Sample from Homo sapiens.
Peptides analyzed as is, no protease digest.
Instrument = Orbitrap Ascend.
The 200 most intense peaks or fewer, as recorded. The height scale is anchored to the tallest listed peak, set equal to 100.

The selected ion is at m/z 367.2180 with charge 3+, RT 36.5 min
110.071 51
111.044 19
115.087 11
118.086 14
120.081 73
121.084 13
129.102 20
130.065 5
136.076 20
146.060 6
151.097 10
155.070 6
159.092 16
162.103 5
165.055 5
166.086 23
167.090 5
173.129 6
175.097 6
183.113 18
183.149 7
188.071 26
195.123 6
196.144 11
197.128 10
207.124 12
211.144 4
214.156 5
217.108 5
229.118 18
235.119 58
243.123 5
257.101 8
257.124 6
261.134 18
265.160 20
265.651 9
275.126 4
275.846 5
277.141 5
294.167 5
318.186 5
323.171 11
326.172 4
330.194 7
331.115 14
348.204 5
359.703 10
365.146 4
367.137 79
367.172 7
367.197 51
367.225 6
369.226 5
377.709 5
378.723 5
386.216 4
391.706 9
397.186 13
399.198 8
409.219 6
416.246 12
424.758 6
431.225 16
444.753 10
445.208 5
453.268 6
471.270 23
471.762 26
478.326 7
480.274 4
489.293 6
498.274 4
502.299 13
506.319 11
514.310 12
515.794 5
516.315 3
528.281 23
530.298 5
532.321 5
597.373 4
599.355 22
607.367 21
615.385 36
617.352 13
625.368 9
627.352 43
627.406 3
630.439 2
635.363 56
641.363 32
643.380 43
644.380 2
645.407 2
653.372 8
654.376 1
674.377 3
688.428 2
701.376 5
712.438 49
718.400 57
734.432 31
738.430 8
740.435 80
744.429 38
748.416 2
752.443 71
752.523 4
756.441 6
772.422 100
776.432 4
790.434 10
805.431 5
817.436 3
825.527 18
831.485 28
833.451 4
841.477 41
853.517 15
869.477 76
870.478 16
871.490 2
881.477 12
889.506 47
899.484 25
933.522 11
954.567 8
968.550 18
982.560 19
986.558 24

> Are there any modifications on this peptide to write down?
None.

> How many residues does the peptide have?
9 residues long.

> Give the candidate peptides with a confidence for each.
1. LPHHRVIEV - 0.99

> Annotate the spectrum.
imm(H) 110.071 | y1 118.086 | a2 183.149 | b2 211.144 | y2-H2O 229.118 | b3-H2O 330.194 | b3 348.204 | HHR internal 431.225 | HRVI internal 506.319 | PHHR internal 528.281 | HHRV internal 530.298 | y5-H2O 597.373 | y5 615.385 | PHHRV internal 627.352 | b5 641.363 | a6 712.438 | y6-H2O 734.432 | b6 740.435 | y6 752.443 | a7 825.527 | b7 853.517 | y7 889.506 | a8 954.567 | y8-H2O 968.550 | b8 982.560 | y8 986.558

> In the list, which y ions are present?
y1, y5, y6, y7 and y8.

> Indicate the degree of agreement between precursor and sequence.
Theory gives m/z 367.2172; the error is then +2.1 ppm.